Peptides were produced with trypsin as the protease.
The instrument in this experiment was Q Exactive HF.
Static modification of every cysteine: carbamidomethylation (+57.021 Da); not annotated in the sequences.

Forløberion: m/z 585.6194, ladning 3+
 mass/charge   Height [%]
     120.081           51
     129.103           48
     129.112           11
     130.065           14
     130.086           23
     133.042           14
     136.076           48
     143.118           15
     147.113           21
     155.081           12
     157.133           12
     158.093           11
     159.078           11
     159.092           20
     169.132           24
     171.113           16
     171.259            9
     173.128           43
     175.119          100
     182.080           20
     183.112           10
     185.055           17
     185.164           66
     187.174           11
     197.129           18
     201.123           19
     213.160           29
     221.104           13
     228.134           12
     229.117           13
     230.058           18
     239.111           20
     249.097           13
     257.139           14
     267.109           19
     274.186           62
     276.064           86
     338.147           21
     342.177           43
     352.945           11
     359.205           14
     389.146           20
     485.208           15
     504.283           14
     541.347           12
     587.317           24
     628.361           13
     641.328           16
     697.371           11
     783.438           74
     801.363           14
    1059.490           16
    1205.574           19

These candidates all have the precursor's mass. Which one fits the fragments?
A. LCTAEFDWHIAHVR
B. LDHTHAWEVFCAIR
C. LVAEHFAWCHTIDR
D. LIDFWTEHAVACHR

C, which is LVAEHFAWCHTIDR.

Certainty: 99%
Annotation:
  175.119 y1
  185.164 a2
  120.081 immonium F
  213.160 b2
  338.147 AEH internal
  159.092 immonium W
  1205.574 y9
  641.328 y5
  801.363 y6
  133.042 immonium C(cam)
  504.283 y4
  697.371 b6
  158.093 y1-NH3
  129.112 immonium R